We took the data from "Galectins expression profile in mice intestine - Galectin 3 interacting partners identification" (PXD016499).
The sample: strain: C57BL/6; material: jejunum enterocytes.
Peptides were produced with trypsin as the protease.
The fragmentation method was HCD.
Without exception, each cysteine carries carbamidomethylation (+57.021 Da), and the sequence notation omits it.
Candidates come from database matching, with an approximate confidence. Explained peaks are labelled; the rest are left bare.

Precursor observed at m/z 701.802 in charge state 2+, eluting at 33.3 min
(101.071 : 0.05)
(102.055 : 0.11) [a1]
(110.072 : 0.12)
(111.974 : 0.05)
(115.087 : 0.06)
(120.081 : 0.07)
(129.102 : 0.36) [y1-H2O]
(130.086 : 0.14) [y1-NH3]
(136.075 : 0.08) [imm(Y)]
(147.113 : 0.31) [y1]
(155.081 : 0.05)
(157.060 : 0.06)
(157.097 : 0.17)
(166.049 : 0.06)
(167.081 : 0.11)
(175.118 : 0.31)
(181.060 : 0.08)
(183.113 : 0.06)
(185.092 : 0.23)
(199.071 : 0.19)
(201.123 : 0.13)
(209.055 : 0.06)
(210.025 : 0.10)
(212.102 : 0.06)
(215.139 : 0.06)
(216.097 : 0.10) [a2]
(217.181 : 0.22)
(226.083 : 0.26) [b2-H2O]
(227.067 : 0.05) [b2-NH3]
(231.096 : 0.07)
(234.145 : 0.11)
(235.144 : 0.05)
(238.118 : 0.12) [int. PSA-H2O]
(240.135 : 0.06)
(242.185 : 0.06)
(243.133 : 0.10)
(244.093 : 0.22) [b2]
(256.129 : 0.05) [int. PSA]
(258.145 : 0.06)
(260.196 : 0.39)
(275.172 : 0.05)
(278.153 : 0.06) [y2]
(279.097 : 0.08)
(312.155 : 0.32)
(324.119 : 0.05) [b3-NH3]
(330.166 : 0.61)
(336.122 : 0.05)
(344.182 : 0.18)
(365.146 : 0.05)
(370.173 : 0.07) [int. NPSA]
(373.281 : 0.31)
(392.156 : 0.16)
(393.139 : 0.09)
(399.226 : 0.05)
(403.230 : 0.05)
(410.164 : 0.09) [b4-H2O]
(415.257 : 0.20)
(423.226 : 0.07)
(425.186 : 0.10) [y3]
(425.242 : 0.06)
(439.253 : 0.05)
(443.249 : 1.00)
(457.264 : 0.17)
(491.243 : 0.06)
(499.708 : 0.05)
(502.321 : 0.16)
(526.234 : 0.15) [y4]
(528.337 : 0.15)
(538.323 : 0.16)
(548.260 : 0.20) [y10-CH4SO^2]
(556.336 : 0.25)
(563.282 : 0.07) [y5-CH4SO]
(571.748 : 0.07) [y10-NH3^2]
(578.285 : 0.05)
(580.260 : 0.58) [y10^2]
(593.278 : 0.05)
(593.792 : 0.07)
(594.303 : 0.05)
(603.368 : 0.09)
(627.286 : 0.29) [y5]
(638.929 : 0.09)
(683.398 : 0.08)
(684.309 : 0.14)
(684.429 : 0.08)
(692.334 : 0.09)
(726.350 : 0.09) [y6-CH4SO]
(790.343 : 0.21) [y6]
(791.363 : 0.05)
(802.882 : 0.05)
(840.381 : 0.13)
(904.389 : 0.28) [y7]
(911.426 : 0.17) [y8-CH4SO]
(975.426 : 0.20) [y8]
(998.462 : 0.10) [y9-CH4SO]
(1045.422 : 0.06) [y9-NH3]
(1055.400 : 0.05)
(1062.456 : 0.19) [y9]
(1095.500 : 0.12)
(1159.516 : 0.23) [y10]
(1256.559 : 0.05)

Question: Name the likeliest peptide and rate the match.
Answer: ENPSANYTTM(+15.99)MK (confidence 0.90); ENPSANYTTMM(+15.99)K (confidence 0.10)
Localization is not certain.